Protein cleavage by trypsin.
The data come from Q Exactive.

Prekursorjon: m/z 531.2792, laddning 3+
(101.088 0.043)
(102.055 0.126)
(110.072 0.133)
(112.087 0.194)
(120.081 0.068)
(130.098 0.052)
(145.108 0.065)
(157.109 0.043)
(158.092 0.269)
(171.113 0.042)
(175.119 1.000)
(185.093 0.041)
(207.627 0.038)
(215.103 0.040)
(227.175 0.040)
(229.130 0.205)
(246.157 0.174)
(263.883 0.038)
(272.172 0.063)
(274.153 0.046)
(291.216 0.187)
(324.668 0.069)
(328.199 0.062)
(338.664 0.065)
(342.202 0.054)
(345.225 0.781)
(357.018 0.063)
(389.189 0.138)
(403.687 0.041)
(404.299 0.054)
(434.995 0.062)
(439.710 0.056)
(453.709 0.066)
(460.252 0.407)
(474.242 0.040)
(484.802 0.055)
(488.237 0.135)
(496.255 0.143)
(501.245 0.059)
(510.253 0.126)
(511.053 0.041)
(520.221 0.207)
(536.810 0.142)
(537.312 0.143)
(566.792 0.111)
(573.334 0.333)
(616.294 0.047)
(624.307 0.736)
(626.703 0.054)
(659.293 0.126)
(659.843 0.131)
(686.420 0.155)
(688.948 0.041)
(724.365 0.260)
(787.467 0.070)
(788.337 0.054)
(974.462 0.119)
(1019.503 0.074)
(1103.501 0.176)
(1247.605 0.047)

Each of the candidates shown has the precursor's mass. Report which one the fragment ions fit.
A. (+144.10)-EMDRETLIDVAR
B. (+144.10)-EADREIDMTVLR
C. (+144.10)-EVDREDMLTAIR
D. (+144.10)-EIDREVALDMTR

A, peptide (+144.10)-EMDRETLIDVAR. Matched b and y ions per candidate: 18 for A, 3 for B, 3 for C and 3 for D.

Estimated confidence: very high
Explained peaks: 102.06 (imm E); 112.09 (imm R-NH3); 145.11 (cleaved tag); 157.11 (y1-H2O); 158.09 (y1-NH3); 171.11 (int(VA)); 175.12 (y1); 215.10 (int(DV)); 227.18 (int(LI)); 229.13 (y2-NH3); 246.16 (y2); 274.15 (b1); 328.20 (y3-NH3); 338.66 (b4²⁺); 342.20 (int(LID)); 345.23 (y3); 453.71 (b6²⁺); 460.25 (y4); 501.25 (b7-H2O²⁺); 510.25 (b7²⁺); 520.22 (b3); 536.81 (y9²⁺); 537.31 (y9²⁺ 13C); 566.79 (b8²⁺); 573.33 (y5); 624.31 (b9²⁺); 659.29 (b4-NH3); 659.84 (y11²⁺); 686.42 (y6); 787.47 (y7); 788.34 (b5-NH3); 1019.50 (b7); 1247.61 (b9)